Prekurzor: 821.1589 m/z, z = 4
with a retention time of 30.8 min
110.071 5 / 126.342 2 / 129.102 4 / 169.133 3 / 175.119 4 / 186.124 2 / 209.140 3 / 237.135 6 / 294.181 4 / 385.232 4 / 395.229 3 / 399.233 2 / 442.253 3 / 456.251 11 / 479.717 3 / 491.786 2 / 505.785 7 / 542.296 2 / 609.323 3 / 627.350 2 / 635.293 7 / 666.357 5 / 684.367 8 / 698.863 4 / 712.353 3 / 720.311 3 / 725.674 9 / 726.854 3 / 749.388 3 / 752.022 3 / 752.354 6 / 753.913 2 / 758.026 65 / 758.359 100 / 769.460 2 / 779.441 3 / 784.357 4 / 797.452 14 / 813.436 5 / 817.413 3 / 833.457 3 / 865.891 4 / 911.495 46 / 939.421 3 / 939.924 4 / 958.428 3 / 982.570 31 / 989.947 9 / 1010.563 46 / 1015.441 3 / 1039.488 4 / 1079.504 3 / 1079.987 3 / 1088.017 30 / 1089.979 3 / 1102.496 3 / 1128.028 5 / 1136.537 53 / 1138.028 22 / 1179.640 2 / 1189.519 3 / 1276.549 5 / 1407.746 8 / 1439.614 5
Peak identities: 175.119 y1 +R, 635.293 y5, 958.428 y7 +HW, 479.717 y7^2+, 1189.519 y10 +SSG, 1276.549 y11 +S, 1439.614 y12 +Y, 720.311 y12^2+, 784.357 y13^2+ +K, 865.891 y14^2+ +Y, 939.421 y15^2+ +F, 989.947 y16^2+ +T, 1039.488 y17^2+ +V, 1088.017 y18^2+ +P, 725.674 y18^3+, 1136.537 y19^2+ +P, 758.026 y19^3+, 399.233 b3 +ELR, 627.350 b5 +EV, 684.367 b6 +G, 797.452 b7 +I, 911.495 b8 +N, 456.251 b8^2+, 1010.563 b9 +V, 505.785 b9^2+, 1079.504 y18-17^2+, 1128.028 y19-17^2+, 666.357 b6-18, 779.441 b7-18, 769.460 a7, 982.570 a9, 294.181 internal VPP, 395.229 internal PPVT, 542.296 internal PPVTF, 110.071 H immonium, 758.359 y19^3+ isotope, 939.924 y15^2+ isotope
ID: ELREVGINVPPVTFYKYSSSGHWNNTMR - 0.99
PTMs: none | Error: -0.7 ppm | Bond coverage: 18 of 27 | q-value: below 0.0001 | Species: Akkermansia muciniphila | Measured neutral mass: 3280.606 Da | Order not shown by the fragments: E1-R3, E4-V5, S19-G21, H22-W23, N24-M27

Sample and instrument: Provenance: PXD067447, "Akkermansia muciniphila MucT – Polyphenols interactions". The sample originates from Akkermansia muciniphila ATCC BAA-835. Sample details: strain: MucT (ATCC BAA-835); material: cells; medium: basal medium; treatment: vehicle control; time: 21 h. Peptides were generated by digestion with trypsin. Mass spectrometer: Orbitrap Exploris 480. Fragmentation method: HCD.